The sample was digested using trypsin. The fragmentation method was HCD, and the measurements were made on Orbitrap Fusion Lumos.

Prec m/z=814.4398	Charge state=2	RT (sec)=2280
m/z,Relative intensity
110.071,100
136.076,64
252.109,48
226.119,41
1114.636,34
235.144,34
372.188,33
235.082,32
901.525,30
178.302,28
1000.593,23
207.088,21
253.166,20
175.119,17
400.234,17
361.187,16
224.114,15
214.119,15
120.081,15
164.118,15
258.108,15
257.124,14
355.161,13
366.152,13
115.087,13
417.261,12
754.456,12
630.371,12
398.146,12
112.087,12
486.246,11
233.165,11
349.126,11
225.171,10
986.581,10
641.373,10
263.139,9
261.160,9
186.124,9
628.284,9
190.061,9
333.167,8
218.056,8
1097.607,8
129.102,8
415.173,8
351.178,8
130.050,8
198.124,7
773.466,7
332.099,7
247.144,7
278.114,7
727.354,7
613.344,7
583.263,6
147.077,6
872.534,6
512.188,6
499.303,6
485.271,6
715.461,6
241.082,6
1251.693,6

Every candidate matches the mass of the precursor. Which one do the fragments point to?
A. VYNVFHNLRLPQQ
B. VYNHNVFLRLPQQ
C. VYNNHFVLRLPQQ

Best fit: B
Matches (b and y ions) = 7 for A, 12 for B and 9 for C.

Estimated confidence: very strong
Fragment ions: y1 at 147.08 | y3 at 372.19 | y4 at 485.27 | y5 at 641.37 | y6 at 754.46 | y7 at 901.53 | y8 at 1000.59 | y9 at 1114.64 | y10 at 1251.69 | b2 at 263.14 | b5 at 628.28 | b6 at 727.35 | y1-NH3 at 130.05 | y2-H2O at 257.12 | y2-NH3 at 258.11 | y3-NH3 at 355.16 | y9-NH3 at 1097.61 | a2 at 235.14 | int NV-CO at 186.12 | int PQ-CO at 198.12 | int NV at 214.12 | int NH-CO at 224.11 | int PQ at 226.12 | int FL-CO at 233.17 | int VF at 247.14 | int NH at 252.11 | int FL at 261.16 | int YN at 278.11 | int HNV at 351.18 | int NVF at 361.19 | int NHN at 366.15 | int YNH at 415.17 | int FLR at 417.26 | imm(H) at 110.07 | imm(R-NH3) at 112.09 | imm(F) at 120.08 | imm(Y) at 136.08